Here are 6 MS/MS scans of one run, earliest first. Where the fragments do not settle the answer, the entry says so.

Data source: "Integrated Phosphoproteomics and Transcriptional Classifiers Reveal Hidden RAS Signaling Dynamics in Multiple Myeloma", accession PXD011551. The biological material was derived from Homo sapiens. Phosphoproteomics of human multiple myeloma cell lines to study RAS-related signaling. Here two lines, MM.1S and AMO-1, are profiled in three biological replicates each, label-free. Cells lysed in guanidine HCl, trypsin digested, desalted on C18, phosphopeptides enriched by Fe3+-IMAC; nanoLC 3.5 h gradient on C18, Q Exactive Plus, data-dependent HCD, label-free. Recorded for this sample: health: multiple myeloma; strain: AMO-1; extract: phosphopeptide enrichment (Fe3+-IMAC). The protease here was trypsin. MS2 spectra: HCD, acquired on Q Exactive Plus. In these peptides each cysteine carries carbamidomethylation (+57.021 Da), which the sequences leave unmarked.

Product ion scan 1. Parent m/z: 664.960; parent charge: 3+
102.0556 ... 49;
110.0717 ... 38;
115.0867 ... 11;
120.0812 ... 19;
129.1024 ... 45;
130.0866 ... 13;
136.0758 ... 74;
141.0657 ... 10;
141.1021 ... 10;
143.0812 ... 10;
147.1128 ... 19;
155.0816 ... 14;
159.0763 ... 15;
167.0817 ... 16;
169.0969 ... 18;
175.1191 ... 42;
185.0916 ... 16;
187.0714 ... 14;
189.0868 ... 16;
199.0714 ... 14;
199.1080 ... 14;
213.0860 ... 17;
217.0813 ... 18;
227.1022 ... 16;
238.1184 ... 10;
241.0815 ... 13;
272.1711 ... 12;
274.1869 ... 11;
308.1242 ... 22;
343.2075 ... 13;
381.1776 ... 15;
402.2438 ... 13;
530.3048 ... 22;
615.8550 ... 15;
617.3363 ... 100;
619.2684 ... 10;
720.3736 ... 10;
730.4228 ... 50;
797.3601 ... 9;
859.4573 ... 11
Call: SGYIS[Phospho]ESENSEISQQVR
How sure: 35%
Close rivals: SGYISESENS[Phospho]EISQQVR, probability 35%; SGYISES[Phospho]ENSEISQQVR, probability 25%
Same sequence; the site is what is uncertain.
Protein's organism: Homo sapiens
Annotation, taking the likeliest candidate:
102.0556 ... 49 = imm E;
110.0717 ... 38 = unassigned;
115.0867 ... 11 = unassigned;
120.0812 ... 19 = unassigned;
129.1024 ... 45 = unassigned;
130.0866 ... 13 = unassigned;
136.0758 ... 74 = imm Y;
141.0657 ... 10 = unassigned;
141.1021 ... 10 = unassigned;
143.0812 ... 10 = unassigned;
147.1128 ... 19 = unassigned;
155.0816 ... 14 = unassigned;
159.0763 ... 15 = unassigned;
167.0817 ... 16 = unassigned;
169.0969 ... 18 = unassigned;
175.1191 ... 42 = y(1);
185.0916 ... 16 = unassigned;
187.0714 ... 14 = unassigned;
189.0868 ... 16 = internal ES-CO;
199.0714 ... 14 = internal ES-H2O;
199.1080 ... 14 = unassigned;
213.0860 ... 17 = unassigned;
217.0813 ... 18 = internal ES;
227.1022 ... 16 = unassigned;
238.1184 ... 10 = unassigned;
241.0815 ... 13 = unassigned;
272.1711 ... 12 = unassigned;
274.1869 ... 11 = y(2);
308.1242 ... 22 = b(3);
343.2075 ... 13 = unassigned;
381.1776 ... 15 = unassigned;
402.2438 ... 13 = y(3);
530.3048 ... 22 = y(4);
615.8550 ... 15 = unassigned;
617.3363 ... 100 = y(5);
619.2684 ... 10 = b(6)-H3PO4;
720.3736 ... 10 = unassigned;
730.4228 ... 50 = y(6);
797.3601 ... 9 = unassigned;
859.4573 ... 11 = y(7)

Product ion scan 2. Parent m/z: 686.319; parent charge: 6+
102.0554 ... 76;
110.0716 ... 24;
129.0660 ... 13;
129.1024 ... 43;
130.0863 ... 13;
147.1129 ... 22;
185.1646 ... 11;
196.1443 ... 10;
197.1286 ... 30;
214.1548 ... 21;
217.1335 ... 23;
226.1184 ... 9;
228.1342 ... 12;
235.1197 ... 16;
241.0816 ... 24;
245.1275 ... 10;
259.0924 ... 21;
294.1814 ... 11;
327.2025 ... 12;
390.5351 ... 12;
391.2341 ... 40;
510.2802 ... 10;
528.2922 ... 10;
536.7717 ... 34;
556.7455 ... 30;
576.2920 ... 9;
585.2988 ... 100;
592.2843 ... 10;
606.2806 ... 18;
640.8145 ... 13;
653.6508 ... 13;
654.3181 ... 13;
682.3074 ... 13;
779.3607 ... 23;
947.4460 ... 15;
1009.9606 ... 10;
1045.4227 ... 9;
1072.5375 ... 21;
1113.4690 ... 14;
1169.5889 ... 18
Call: QIAQS[Phospho]KEDDDVIVNKPHVSDEEEEEPPFYHHPFK
How sure: 55%
Close rivals: none of these, probability 45%
Annotation:
102.0554 ... 76 = imm E;
110.0716 ... 24 = imm H;
129.0660 ... 13 = unassigned;
129.1024 ... 43 = y(1)-H2O;
130.0863 ... 13 = y(1)-NH3;
147.1129 ... 22 = y(1);
185.1646 ... 11 = unassigned;
196.1443 ... 10 = unassigned;
197.1286 ... 30 = unassigned;
214.1548 ... 21 = a(2);
217.1335 ... 23 = internal PF-CO;
226.1184 ... 9 = unassigned;
228.1342 ... 12 = unassigned;
235.1197 ... 16 = internal PH;
241.0816 ... 24 = internal EE-H2O;
245.1275 ... 10 = internal PF;
259.0924 ... 21 = internal EE;
294.1814 ... 11 = y(2);
327.2025 ... 12 = internal IVN;
390.5351 ... 12 = y(9)+++;
391.2341 ... 40 = y(3);
510.2802 ... 10 = y(4)-H2O;
528.2922 ... 10 = y(4);
536.7717 ... 34 = y(8)++;
556.7455 ... 30 = b(10)-H3PO4++;
576.2920 ... 9 = unassigned;
585.2988 ... 100 = y(9)++;
592.2843 ... 10 = unassigned;
606.2806 ... 18 = b(11)-H3PO4++;
640.8145 ... 13 = y(10)-H2O++;
653.6508 ... 13 = unassigned;
654.3181 ... 13 = unassigned;
682.3074 ... 13 = internal PFYHH;
779.3607 ... 23 = internal PPFYHH;
947.4460 ... 15 = unassigned;
1009.9606 ... 10 = unassigned;
1045.4227 ... 9 = unassigned;
1072.5375 ... 21 = y(8);
1113.4690 ... 14 = unassigned;
1169.5889 ... 18 = y(9)

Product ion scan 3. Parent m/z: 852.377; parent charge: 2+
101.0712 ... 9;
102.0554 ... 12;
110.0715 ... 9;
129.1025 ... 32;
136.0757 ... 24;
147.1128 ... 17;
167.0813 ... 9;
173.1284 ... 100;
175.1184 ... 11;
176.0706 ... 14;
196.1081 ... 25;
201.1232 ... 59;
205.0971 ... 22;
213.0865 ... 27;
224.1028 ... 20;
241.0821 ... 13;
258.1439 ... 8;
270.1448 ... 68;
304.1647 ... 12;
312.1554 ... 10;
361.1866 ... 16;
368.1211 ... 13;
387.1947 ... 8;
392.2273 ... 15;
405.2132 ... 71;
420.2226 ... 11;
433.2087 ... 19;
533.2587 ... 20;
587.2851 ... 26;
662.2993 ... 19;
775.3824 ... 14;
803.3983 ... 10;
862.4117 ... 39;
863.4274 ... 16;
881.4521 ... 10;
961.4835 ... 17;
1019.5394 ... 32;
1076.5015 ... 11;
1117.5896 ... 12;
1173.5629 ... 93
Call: TVS[Phospho]YPDVSLEEQEK
How sure: 98%
Modified residues: phosphorylation on S3
Chemical formula: C70H111N16O31P
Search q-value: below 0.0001
Protein's organism: Homo sapiens
Annotation:
101.0712 ... 9 = imm Q;
102.0554 ... 12 = imm E;
110.0715 ... 9 = unassigned;
129.1025 ... 32 = y(1)-H2O;
136.0757 ... 24 = imm Y;
147.1128 ... 17 = y(1);
167.0813 ... 9 = unassigned;
173.1284 ... 100 = a(2);
175.1184 ... 11 = unassigned;
176.0706 ... 14 = unassigned;
196.1081 ... 25 = unassigned;
201.1232 ... 59 = b(2);
205.0971 ... 22 = unassigned;
213.0865 ... 27 = internal PD;
224.1028 ... 20 = unassigned;
241.0821 ... 13 = unassigned;
258.1439 ... 8 = y(2)-H2O;
270.1448 ... 68 = b(3)-H3PO4;
304.1647 ... 12 = unassigned;
312.1554 ... 10 = internal PDV;
361.1866 ... 16 = unassigned;
368.1211 ... 13 = b(3);
387.1947 ... 8 = unassigned;
392.2273 ... 15 = unassigned;
405.2132 ... 71 = unassigned;
420.2226 ... 11 = unassigned;
433.2087 ... 19 = b(4)-H3PO4;
533.2587 ... 20 = y(4);
587.2851 ... 26 = y(10)++;
662.2993 ... 19 = y(5);
775.3824 ... 14 = y(6);
803.3983 ... 10 = unassigned;
862.4117 ... 39 = y(7);
863.4274 ... 16 = unassigned;
881.4521 ... 10 = unassigned;
961.4835 ... 17 = y(8);
1019.5394 ... 32 = unassigned;
1076.5015 ... 11 = y(9);
1117.5896 ... 12 = unassigned;
1173.5629 ... 93 = y(10)

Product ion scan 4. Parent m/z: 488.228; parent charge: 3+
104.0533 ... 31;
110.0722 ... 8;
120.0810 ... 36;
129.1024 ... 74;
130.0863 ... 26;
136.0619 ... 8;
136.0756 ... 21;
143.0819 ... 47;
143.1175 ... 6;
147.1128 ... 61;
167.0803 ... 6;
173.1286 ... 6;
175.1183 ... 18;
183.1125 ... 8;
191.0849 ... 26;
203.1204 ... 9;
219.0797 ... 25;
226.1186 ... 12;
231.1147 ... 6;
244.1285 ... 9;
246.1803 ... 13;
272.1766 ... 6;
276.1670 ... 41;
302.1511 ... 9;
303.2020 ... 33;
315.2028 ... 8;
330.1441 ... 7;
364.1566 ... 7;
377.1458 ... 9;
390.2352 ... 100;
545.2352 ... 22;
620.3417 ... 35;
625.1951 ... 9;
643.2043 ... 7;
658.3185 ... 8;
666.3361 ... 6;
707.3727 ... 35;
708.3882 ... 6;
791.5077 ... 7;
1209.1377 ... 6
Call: APS[Phospho]YSGLSMVSGVK
How sure: 70%
Close rivals: APSYS[Phospho]GLSMVSGVK, probability 30%
Same sequence; the site is what is uncertain.
Protein's organism: Homo sapiens
Annotation, taking the likeliest candidate:
104.0533 ... 31 = imm M;
110.0722 ... 8 = unassigned;
120.0810 ... 36 = unassigned;
129.1024 ... 74 = y(1)-H2O;
130.0863 ... 26 = y(1)-NH3;
136.0619 ... 8 = unassigned;
136.0756 ... 21 = imm Y;
143.0819 ... 47 = unassigned;
143.1175 ... 6 = unassigned;
147.1128 ... 61 = y(1);
167.0803 ... 6 = unassigned;
173.1286 ... 6 = unassigned;
175.1183 ... 18 = unassigned;
183.1125 ... 8 = unassigned;
191.0849 ... 26 = internal SM-CO;
203.1204 ... 9 = internal MV-CO;
219.0797 ... 25 = internal SM;
226.1186 ... 12 = internal VSG-H2O;
231.1147 ... 6 = internal MV;
244.1285 ... 9 = internal VSG;
246.1803 ... 13 = y(2);
272.1766 ... 6 = unassigned;
276.1670 ... 41 = unassigned;
302.1511 ... 9 = unassigned;
303.2020 ... 33 = y(3);
315.2028 ... 8 = unassigned;
330.1441 ... 7 = unassigned;
364.1566 ... 7 = unassigned;
377.1458 ... 9 = unassigned;
390.2352 ... 100 = y(4);
545.2352 ... 22 = b(6)-H3PO4;
620.3417 ... 35 = y(6);
625.1951 ... 9 = b(6)-H2O;
643.2043 ... 7 = b(6);
658.3185 ... 8 = b(7)-H3PO4;
666.3361 ... 6 = unassigned;
707.3727 ... 35 = y(7);
708.3882 ... 6 = unassigned;
791.5077 ... 7 = unassigned;
1209.1377 ... 6 = unassigned

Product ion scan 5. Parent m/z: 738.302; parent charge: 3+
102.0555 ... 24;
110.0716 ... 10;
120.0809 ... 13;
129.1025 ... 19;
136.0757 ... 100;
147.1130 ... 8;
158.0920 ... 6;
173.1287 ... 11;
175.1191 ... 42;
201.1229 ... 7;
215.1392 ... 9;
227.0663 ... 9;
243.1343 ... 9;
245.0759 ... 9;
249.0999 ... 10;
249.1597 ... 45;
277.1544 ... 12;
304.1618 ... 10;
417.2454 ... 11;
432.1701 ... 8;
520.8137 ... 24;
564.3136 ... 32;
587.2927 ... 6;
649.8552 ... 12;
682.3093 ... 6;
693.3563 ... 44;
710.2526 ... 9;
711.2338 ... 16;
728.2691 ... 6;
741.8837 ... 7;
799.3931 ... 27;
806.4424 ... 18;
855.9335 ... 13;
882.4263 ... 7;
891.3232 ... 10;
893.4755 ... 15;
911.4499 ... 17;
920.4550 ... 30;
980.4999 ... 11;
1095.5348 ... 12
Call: QHDYS[Phospho]DYEDSSLEFLER
How sure: 85%
Close rivals: QHDYSDY[Phospho]EDSSLEFLER, probability 5%
Same sequence; the site is what is uncertain.
Modified residues: phosphorylation on S5
Chemical formula: C92H130N23O39P
Protein's organism: Homo sapiens
Annotation, taking the likeliest candidate:
102.0555 ... 24 = imm E;
110.0716 ... 10 = imm H;
120.0809 ... 13 = imm F;
129.1025 ... 19 = unassigned;
136.0757 ... 100 = imm Y;
147.1130 ... 8 = unassigned;
158.0920 ... 6 = y(1)-NH3;
173.1287 ... 11 = internal SL-CO;
175.1191 ... 42 = y(1);
201.1229 ... 7 = internal SL;
215.1392 ... 9 = internal LE-CO;
227.0663 ... 9 = internal ED-H2O;
243.1343 ... 9 = internal LE;
245.0759 ... 9 = internal ED;
249.0999 ... 10 = b(2)-NH3;
249.1597 ... 45 = unassigned;
277.1544 ... 12 = unassigned;
304.1618 ... 10 = y(2);
417.2454 ... 11 = y(3);
432.1701 ... 8 = unassigned;
520.8137 ... 24 = unassigned;
564.3136 ... 32 = y(4);
587.2927 ... 6 = unassigned;
649.8552 ... 12 = unassigned;
682.3093 ... 6 = unassigned;
693.3563 ... 44 = y(5);
710.2526 ... 9 = unassigned;
711.2338 ... 16 = unassigned;
728.2691 ... 6 = b(6)-H3PO4;
741.8837 ... 7 = unassigned;
799.3931 ... 27 = unassigned;
806.4424 ... 18 = y(6);
855.9335 ... 13 = unassigned;
882.4263 ... 7 = unassigned;
891.3232 ... 10 = b(7)-H3PO4;
893.4755 ... 15 = y(7);
911.4499 ... 17 = unassigned;
920.4550 ... 30 = unassigned;
980.4999 ... 11 = y(8);
1095.5348 ... 12 = y(9)

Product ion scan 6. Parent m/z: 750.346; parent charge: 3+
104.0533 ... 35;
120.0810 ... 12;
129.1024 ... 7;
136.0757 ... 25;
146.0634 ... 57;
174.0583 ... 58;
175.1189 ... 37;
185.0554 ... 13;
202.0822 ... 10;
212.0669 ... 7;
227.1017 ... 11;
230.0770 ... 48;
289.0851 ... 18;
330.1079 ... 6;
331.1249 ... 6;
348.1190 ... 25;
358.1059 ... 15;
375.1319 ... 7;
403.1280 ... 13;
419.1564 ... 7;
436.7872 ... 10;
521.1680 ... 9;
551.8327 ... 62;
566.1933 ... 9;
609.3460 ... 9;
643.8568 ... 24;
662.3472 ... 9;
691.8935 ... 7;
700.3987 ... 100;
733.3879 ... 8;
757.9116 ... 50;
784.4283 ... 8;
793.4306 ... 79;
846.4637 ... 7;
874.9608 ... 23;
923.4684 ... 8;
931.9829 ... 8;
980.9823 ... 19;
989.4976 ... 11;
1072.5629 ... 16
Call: [Acetyl]-MDNYADLS[Phospho]DTELTTLLRR
How sure: 99%
Modified residues: acetylation on the N-terminus and phosphorylation on S8
Chemical formula: C91H150N25O37PS
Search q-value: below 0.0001
Protein's organism: Homo sapiens
Annotation:
104.0533 ... 35 = imm M;
120.0810 ... 12 = unassigned;
129.1024 ... 7 = unassigned;
136.0757 ... 25 = imm Y;
146.0634 ... 57 = a(1);
174.0583 ... 58 = b(1);
175.1189 ... 37 = y(1);
185.0554 ... 13 = unassigned;
202.0822 ... 10 = internal DN-CO;
212.0669 ... 7 = unassigned;
227.1017 ... 11 = unassigned;
230.0770 ... 48 = internal DN;
289.0851 ... 18 = b(2);
330.1079 ... 6 = unassigned;
331.1249 ... 6 = unassigned;
348.1190 ... 25 = unassigned;
358.1059 ... 15 = unassigned;
375.1319 ... 7 = a(3);
403.1280 ... 13 = b(3);
419.1564 ... 7 = unassigned;
436.7872 ... 10 = y(7)++;
521.1680 ... 9 = unassigned;
551.8327 ... 62 = y(9)++;
566.1933 ... 9 = b(4);
609.3460 ... 9 = y(10)++;
643.8568 ... 24 = y(11)-H3PO4++;
662.3472 ... 9 = unassigned;
691.8935 ... 7 = unassigned;
700.3987 ... 100 = y(12)-H3PO4++;
733.3879 ... 8 = unassigned;
757.9116 ... 50 = y(13)-H3PO4++;
784.4283 ... 8 = unassigned;
793.4306 ... 79 = y(14)-H3PO4++;
846.4637 ... 7 = unassigned;
874.9608 ... 23 = y(15)-H3PO4++;
923.4684 ... 8 = unassigned;
931.9829 ... 8 = y(16)-H3PO4++;
980.9823 ... 19 = unassigned;
989.4976 ... 11 = y(17)-H3PO4++;
1072.5629 ... 16 = unassigned